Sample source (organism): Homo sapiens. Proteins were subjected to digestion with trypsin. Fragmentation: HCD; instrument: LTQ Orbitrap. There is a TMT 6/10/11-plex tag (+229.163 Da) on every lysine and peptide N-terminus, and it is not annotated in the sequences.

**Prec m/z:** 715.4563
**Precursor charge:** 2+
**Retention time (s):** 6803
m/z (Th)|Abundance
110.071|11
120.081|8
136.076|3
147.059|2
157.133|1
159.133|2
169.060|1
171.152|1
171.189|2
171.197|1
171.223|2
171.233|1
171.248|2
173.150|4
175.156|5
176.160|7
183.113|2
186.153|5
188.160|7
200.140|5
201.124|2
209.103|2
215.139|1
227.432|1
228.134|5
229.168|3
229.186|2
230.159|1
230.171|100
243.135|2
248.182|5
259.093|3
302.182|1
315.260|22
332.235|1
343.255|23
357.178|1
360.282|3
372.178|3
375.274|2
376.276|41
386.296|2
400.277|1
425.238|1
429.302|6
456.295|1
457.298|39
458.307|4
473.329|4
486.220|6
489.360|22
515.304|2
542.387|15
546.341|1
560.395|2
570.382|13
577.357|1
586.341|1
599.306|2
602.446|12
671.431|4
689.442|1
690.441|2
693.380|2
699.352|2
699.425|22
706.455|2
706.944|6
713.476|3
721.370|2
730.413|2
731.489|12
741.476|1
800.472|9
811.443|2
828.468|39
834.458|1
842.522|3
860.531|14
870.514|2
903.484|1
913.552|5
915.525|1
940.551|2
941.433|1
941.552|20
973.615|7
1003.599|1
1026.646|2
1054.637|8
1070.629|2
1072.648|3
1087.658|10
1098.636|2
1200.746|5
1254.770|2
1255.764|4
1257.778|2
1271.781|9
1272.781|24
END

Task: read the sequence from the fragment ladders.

Precursor m/z = 715.4563, charge = 2+, neutral mass = 1428.898 Da.

y ladder from the C-terminus, baseline water + proton = 19.018:
y1 376.276: +357.258 = K(+229.16)
y2 489.360: +113.084 = L/I
y3 602.446: +113.086 = L/I
y4 731.489: +129.043 = E
y5 860.531: +129.042 = E
y6 973.615: +113.084 = L/I
y7 1087.658: +114.043 = N
From the last y ion to the intact peptide (MH+): 342.25 = L/I with the terminal +229.16

The b ladder begins at 1.007 (a proton) and is read from the N-terminus:
b1 343.255: +342.248 = L/I with the terminal +229.16
b2 457.298: +114.043 = N
b3 570.382: +113.084 = L/I
b4 699.425: +129.043 = E
b5 828.468: +129.043 = E
b6 941.552: +113.084 = L/I
b7 1054.637: +113.085 = L/I
How far from the last b ion to MH+ minus water? 357.26 = K(+229.16)

The matched sequence, LNIEELLK, has a theoretical mass of 1428.896 Da. These steps cannot tell L from I.

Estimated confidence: 99%
Matched peaks: 230.171 = cleaved tag; 376.276 = y1; 457.298 = b2; 828.468 = b5; 343.255 = b1; 315.260 = a1; 489.360 = y2; 699.425 = b4; 941.552 = b6; 542.387 = a3; 860.531 = y5; 570.382 = b3; 731.489 = y4; 602.446 = y3; 1087.658 = y7; 800.472 = a5; 1054.637 = b7; 973.615 = y6; 486.220 = int NIEE; 429.302 = a2; 706.944 = precursor-NH3++; 228.134 = int NI; 200.140 = int NI-CO; 913.552 = a6; 671.431 = a4; 259.093 = int EE; 372.178 = int IEE; 713.476 = y4-H2O; 842.522 = y5-H2O; 1070.629 = y7-NH3; 706.455 = precursor-H2O++; 811.443 = b5-NH3; 243.135 = int IE; 1026.646 = a7; 215.139 = int IE-CO; 357.178 = int NIE